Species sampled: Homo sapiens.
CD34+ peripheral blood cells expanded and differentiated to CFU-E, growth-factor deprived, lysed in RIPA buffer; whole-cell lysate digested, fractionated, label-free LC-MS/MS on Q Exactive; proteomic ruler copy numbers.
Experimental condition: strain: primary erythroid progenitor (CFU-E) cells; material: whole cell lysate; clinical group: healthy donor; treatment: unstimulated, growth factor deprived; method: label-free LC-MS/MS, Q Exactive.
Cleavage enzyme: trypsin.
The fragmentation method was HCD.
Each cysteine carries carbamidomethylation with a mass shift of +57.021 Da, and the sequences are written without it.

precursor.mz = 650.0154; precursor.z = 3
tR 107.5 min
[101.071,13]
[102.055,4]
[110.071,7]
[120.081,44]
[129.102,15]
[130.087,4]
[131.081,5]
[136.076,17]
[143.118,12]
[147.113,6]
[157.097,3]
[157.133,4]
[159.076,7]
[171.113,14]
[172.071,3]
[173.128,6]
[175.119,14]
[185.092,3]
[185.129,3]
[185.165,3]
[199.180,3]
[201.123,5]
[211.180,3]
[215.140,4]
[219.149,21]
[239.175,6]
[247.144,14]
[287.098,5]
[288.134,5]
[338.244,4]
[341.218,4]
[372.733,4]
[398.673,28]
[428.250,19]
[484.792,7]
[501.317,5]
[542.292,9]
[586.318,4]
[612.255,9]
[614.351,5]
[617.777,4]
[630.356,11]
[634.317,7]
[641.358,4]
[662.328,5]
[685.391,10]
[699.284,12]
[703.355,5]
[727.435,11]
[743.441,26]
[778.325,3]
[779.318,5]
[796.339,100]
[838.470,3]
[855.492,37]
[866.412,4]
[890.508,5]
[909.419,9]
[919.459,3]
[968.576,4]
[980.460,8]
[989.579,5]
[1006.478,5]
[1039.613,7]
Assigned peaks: 175.119 [y_1]; 612.255 [y_5]; 699.284 [y_6]; 796.339 [y_7]; 398.673 [y_7++]; 909.419 [y_8]; 980.460 [y_9]; 171.113 [b_2]; 614.351 [b_6]; 727.435 [b_7]; 855.492 [b_8]; 428.250 [b_8++]; 968.576 [b_9]; 484.792 [b_9++]; 1039.613 [b_10]; 778.325 [y_7-H2O]; 779.318 [y_7-NH3]; 838.470 [b_8-NH3]; 143.118 [a_2]; 157.097 [internal PS-CO]; 157.133 [internal IA-CO]; 185.092 [internal PS]; 185.129 [internal IA]; 101.071 [imm(Q)]; 136.076 [imm(Y)]
Suggested sequence: AVVKTDIQIALPSGCYGR, probability 99%
Elemental formula: C85H142N24O26S | Backbone bonds with an ion: 10 of 17 | Protein match: Deoxyuridine 5'-triphosphate nucleotidohydrolase, mitochondrial (DUT, P33316)